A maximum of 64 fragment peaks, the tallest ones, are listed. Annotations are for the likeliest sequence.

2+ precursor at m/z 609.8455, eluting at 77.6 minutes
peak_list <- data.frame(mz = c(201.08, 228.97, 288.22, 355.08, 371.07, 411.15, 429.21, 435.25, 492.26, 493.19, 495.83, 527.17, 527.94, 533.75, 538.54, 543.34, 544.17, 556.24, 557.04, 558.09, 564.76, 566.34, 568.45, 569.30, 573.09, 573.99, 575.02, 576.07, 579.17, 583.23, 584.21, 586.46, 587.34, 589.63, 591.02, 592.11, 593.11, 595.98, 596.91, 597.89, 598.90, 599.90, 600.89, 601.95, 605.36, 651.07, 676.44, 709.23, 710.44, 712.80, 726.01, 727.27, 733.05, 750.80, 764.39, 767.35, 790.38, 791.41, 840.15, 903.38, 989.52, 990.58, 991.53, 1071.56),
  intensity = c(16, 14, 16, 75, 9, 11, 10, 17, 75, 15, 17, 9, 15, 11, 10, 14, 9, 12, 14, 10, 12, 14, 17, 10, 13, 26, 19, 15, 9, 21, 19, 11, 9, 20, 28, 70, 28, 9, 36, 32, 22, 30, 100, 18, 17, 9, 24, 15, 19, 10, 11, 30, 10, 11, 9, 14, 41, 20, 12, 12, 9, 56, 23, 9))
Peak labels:
288.22 y2
435.25 y3
492.26 y4
605.36 y5
676.44 y6
790.38 y7
990.58 y9
495.83 y9++
228.97 b2
429.21 b4
543.34 b5
411.15 b4-H2O
767.35 b8-NH3
201.08 a2
903.38 y8 or a9
600.89 precursor-H2O++
493.19 y4 isotope
791.41 y7 isotope
991.53 y9 isotope
Candidate sequences: {"DISLNAIGFLR": "almost certain, 99%"}
Chemical formula: C55H91N15O16 | Monoisotopic mass: 1217.6768 Da | Matched intensity: 39% | Neutral mass: 1217.676 Da | Residues the ladder does not order: D1-I2, S3-L4, L10-R11

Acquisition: The peptides result from digestion with trypsin. Peptides were fragmented with CID. Fragment masses are of low resolution, good to about 0.5 m/z.